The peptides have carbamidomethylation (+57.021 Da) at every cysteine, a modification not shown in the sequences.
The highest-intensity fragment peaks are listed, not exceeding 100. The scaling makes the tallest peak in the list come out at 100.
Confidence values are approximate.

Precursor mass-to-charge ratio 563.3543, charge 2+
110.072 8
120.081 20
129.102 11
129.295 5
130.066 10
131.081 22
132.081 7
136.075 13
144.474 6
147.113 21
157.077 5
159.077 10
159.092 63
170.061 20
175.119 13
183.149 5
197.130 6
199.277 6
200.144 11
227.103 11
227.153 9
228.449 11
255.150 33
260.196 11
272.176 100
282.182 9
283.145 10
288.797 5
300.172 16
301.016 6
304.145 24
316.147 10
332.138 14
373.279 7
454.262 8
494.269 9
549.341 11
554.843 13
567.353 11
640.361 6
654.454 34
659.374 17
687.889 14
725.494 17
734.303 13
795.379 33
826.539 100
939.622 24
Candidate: WITAPIALLK, probability 0.99
PTMs: none; Chemical formula: C56H92N12O12; Mass error: -1.5 ppm; Bond coverage: 7 of 9; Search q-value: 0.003; Source protein: CDP-diacylglycerol--inositol 3-phosphatidyltransferase (Cdipt, P70500); Protein positions: 177-186; Protein's organism: Rattus norvegicus; Measured neutral mass: 1124.694 Da
Assignments:
826.539 y8+
272.176 a2+
159.092 Imm-W
654.454 y6+
939.622 y9+
147.113 y1+
725.494 y7+
300.172 b2+
554.843 parent-NH3++
129.102 y1-H2O+
260.196 y2+
282.182 int(API)
373.279 y3+

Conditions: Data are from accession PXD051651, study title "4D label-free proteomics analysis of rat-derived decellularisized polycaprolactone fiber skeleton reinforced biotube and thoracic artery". This one is from Rattus norvegicus. Experimental condition: material: decellularized polycaprolactone fiber reinforced biotube. Peptides were generated by digestion with trypsin. The fragmentation method was HCD, and the measurements were made on Orbitrap Fusion.